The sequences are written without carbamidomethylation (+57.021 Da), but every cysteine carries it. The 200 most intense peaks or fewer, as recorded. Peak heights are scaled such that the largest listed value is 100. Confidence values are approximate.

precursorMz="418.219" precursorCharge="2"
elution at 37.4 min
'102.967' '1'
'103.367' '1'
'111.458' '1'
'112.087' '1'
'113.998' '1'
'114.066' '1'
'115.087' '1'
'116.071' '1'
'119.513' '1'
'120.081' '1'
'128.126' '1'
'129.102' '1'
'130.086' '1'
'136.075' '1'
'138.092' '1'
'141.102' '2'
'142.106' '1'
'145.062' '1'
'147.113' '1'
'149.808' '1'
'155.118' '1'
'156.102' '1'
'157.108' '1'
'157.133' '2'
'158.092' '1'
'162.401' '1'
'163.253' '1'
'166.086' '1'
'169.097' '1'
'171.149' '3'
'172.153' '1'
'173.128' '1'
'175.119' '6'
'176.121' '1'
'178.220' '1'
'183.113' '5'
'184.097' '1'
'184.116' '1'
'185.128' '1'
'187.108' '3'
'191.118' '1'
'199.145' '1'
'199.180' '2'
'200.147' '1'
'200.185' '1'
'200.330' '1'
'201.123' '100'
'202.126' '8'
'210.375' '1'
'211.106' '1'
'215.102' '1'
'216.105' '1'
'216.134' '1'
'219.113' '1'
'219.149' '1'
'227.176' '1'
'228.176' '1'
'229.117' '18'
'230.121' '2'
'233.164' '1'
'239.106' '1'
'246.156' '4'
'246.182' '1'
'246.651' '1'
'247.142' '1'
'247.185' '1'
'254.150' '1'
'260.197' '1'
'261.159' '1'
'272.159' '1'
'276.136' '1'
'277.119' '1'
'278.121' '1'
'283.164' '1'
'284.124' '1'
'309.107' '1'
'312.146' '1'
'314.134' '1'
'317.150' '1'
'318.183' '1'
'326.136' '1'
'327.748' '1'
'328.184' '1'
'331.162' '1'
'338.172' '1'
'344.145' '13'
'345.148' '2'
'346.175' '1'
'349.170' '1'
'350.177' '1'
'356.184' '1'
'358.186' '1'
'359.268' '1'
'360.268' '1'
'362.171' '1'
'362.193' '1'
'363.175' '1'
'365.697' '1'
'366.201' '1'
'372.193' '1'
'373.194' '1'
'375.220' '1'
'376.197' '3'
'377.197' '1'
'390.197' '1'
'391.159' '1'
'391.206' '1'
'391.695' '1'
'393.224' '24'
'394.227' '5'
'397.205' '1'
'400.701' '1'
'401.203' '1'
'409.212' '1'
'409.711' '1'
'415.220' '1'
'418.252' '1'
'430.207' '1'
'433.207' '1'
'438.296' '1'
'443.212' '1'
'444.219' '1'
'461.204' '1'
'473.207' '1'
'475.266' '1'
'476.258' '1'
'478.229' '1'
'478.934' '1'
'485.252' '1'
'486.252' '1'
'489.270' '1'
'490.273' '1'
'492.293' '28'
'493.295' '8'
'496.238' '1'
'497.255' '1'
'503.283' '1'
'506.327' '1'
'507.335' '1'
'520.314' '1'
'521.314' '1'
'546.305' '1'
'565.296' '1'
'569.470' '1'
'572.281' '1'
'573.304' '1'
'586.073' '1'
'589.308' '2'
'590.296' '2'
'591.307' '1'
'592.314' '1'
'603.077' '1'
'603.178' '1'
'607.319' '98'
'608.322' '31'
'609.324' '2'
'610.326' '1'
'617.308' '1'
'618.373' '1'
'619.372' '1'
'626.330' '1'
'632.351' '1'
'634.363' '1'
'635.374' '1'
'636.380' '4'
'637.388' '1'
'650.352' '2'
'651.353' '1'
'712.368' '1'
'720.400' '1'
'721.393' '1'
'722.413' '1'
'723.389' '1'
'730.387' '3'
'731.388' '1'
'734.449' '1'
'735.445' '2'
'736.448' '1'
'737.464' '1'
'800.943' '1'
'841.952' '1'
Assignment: DLDVFAR
Est. probability: 0.99
Alternative assignments: none
Mods: none
Chemical formula: C37H58N10O12
Theoretical neutral mass: 834.4236 Da
Observed mass: 834.423 Da
What each peak is:
y1: 175.12
y2: 246.16
y3: 393.22
y4: 492.29
y4^2: 246.65
y5: 607.32
y6: 720.40
b2: 229.12
b3: 344.15
b4: 443.21
y1-H2O: 157.11
y1-NH3: 158.09
y3-NH3: 376.20
y4-NH3: 475.27
y5-H2O: 589.31
y5-NH3: 590.30
b2-H2O: 211.11
b3-H2O: 326.14
a2: 201.12
a4: 415.22
p-H2O^2: 409.21
internal DV-CO: 187.11
internal FA-CO: 191.12
internal DV: 215.10
internal FA: 219.11
internal VF-CO: 219.15
internal VF: 247.14
internal VFA: 318.18
internal DVF: 362.17
internal DVFA: 433.21
immonium R-NH3: 112.09
immonium F: 120.08
y1 isotope: 176.12
a2 isotope: 202.13
internal DV isotope: 216.11
b2 isotope: 230.12
b3 isotope: 345.15
internal DVF isotope: 363.18
y3-NH3 isotope: 377.20
y3 isotope: 394.23
b4 isotope: 444.22
y4 isotope: 493.30
y5 isotope: 608.32
y5 2nd isotope: 609.32
y5 3rd isotope: 610.33
Looks chimeric with: VVEFLVK, 2+, precursor 417.26. Ions: y1 147.11, b2 199.15, y2 246.18, b3 328.18, y3 359.27, y5 635.37, y6 734.45

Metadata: How were the ions fragmented? By HCD. These are synthetic peptides, not a digest.